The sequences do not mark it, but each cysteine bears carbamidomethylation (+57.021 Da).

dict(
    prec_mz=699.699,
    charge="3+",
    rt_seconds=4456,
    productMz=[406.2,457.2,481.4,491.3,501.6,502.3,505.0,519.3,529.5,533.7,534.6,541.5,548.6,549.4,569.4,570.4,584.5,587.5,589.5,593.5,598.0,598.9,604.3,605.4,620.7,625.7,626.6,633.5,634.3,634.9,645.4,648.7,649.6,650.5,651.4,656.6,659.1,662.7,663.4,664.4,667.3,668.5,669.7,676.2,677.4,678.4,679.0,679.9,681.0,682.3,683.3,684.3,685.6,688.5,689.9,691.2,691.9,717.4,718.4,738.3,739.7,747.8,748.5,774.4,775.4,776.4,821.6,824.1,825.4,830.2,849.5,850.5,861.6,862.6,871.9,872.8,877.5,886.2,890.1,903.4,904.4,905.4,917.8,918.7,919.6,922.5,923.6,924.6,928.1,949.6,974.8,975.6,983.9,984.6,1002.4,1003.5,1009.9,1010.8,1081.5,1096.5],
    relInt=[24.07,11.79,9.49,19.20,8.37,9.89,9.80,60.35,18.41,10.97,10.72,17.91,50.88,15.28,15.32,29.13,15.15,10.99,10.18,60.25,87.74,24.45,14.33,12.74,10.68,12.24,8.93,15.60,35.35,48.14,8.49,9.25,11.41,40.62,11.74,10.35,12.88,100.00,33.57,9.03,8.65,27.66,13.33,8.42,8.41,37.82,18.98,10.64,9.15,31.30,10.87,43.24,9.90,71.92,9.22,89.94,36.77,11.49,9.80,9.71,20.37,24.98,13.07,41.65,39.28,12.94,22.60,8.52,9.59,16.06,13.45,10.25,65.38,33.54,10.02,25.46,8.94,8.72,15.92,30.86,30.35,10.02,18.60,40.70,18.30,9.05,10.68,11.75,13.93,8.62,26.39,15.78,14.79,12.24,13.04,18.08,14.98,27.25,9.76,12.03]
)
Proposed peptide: AKVIHDNFGIVEGLM(+15.99)TTVH
P(correct): 0.99
Monoisotopic mass: 2096.0725 Da
Matched intensity: 21%
Cleavages seen: 7 of 18
Organism: Homo sapiens
Peptide ends: one end was not made by the enzyme
Fragment ions:
m/z 457.2: y4
m/z 548.6: b10++
m/z 598.0: b11++
m/z 604.3: y5
m/z 662.7: b12++
m/z 691.2: b13++
m/z 717.4: y6 or y13++
m/z 774.4: y7
m/z 903.4: y8
m/z 949.6: y17++
m/z 1002.4: y9

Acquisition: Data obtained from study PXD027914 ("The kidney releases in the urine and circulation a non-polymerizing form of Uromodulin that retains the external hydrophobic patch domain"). Sample: Homo sapiens. Sample conditions: method: Orbitrap Fusion Lumos, chymotrypsin digest, CID. Protease for the digest: chymotrypsin. Ions fragmented via CID. Fragment masses are of low resolution, good to about 0.5 m/z.